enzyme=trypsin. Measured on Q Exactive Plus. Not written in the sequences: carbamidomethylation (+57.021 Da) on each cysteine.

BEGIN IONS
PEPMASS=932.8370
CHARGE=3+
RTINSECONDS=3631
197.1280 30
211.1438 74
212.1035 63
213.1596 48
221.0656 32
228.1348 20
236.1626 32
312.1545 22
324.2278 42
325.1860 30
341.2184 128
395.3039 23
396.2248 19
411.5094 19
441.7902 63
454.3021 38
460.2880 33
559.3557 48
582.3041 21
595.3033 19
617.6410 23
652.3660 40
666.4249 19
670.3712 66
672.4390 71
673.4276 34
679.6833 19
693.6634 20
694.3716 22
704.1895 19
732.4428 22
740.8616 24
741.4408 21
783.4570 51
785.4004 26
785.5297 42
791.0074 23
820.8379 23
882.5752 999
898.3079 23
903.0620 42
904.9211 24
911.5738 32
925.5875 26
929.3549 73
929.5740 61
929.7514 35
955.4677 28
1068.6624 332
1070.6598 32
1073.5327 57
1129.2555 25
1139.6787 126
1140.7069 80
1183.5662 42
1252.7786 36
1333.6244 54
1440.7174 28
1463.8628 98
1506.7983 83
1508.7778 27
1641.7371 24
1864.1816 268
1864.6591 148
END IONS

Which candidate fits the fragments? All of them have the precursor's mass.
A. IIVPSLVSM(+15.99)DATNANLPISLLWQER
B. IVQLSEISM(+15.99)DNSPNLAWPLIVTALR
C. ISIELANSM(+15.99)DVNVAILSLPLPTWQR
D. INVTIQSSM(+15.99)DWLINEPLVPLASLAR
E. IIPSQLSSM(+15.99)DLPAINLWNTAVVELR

B, namely IVQLSEISM(+15.99)DNSPNLAWPLIVTALR. b and y ions with a match: 0 for A, 17 for B, 0 for C, 1 for D and 1 for E.

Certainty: firm
Annotation: y4 at 460.29 | y5 at 559.36 | y6 at 672.44 | y7 at 785.53 | y8 at 882.58 | y8++ at 441.79 | y9 at 1068.66 | y10 at 1139.68 | y11 at 1252.78 | y13 at 1463.86 | y13++ at 732.44 | b2 at 213.16 | b3 at 341.22 | b4 at 454.30 | b6 at 670.37 | b7 at 783.46 | b12 at 1333.62 | b6-H2O at 652.37 | internal PL at 211.14 | internal PN at 212.10 | internal VQ at 228.13 | internal PLI at 324.23 | internal PNL at 325.19 | internal PNLA at 396.22 | internal PNLAW at 582.30